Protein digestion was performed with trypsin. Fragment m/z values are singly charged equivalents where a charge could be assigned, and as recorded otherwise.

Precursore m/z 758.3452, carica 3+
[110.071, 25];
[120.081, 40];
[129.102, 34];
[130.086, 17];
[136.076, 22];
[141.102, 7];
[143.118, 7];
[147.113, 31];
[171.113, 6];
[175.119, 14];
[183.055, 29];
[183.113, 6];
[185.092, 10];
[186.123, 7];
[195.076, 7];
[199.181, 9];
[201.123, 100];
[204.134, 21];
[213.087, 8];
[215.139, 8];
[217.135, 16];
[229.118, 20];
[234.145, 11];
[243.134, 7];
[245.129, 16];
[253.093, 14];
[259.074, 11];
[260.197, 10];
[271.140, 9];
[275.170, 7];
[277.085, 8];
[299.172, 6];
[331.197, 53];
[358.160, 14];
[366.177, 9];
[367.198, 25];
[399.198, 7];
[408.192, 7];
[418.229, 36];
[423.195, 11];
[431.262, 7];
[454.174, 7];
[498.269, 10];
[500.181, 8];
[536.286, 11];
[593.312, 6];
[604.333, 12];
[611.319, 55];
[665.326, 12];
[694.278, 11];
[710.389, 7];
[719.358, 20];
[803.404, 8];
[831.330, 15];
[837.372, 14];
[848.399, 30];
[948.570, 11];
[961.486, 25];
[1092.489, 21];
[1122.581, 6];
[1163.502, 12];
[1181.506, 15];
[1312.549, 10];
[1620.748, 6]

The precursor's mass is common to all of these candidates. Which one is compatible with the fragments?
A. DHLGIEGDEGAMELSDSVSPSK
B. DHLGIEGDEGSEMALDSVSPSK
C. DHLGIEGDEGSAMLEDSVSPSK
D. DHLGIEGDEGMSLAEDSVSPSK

Candidate C.

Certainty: 99%
Interpreted peaks: H immonium 110.071, y1-H2O 129.102, y1-NH3 130.086, y1 147.113, y2 234.145, b2 253.093, y3 331.197, internal LED 358.160, b3 366.177, y4 418.229, b4 423.195, b5 536.286, y6 604.333, b6 665.326, y7 719.358, b8 837.372, y8 848.399, y9 961.486, b12-H2O 1163.502, b12 1181.506, b13 1312.549